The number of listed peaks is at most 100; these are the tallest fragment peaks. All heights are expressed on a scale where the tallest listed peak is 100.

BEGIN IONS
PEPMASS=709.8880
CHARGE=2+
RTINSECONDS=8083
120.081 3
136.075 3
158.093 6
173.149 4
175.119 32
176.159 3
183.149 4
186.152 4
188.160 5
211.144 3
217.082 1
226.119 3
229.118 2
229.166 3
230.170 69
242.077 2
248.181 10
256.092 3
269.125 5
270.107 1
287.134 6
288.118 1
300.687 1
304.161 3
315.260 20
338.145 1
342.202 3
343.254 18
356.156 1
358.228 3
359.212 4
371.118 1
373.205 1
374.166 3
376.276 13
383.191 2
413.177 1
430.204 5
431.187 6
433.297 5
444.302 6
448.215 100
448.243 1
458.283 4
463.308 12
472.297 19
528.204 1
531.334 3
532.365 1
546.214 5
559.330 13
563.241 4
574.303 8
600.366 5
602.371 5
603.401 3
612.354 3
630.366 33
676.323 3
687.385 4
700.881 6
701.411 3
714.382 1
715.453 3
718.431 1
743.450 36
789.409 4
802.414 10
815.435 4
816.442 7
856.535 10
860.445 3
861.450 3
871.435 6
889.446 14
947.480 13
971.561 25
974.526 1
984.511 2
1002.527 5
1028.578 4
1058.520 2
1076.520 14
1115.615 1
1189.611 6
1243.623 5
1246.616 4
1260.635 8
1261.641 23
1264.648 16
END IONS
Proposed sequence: [TMT6plex]-IESALLDGSER - confident
PTMs: a TMT 6/10/11-plex tag on the N-terminus; Backbone bonds with an ion: 10 of 10; Protein match: Nidogen-2 (NID2, Q14112); Protein positions: 1210-1220; Neutral mass: 1417.761 Da; Order taken from the database: none
Peak assignments: 158.093: y1-NH3, 175.119: y1, 217.082: internal-ES, 229.118: internal-LD, 230.170: intact tag, 270.107: internal-ESA-H2O, 287.134: y2-NH3, 288.118: internal-ESA, 304.161: y2, 315.260: a1, 342.202: internal-LLD, 343.254: b1, 374.166: y3-NH3, 430.204: y4-H2O, 431.187: y4-NH3, 444.302: a2, 448.215: y4, 472.297: b2, 531.334: a3, 546.214: y5-NH3, 559.330: b3, 563.241: y5, 602.371: a4, 612.354: b4-H2O, 630.366: b4, 676.323: y6, 700.881: precursor-H2O^2, 715.453: a5, 743.450: b5, 789.409: y7, 856.535: b6, 860.445: y8, 861.450: y8 13C, 947.480: y9, 971.561: b7, 1028.578: b8, 1058.520: y10-H2O, 1076.520: y10, 1115.615: b9
Looks chimeric with: [TMT6plex]-ETNLDSLPLVDTHSK[TMT6plex], 3+, precursor 709.73. Ions: 376.276: y1, 463.308: y2, 574.303: b3, 600.366: y3, 687.385: b4, 701.411: y4, 802.414: b5, 816.442: y5, 889.446: b6, 1002.527: b7

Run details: The sample under study is from Homo sapiens. The sample: material: lung tissue; clinical group: never-smoker lung adenocarcinoma without EGFR or ALK alteration; extract: tryptic peptides, high-pH reversed-phase fraction, global proteome; fraction: 6. Proteins were cut into peptides with trypsin. The peptide ions were fragmented by HCD; the mass spectrometer was Q Exactive.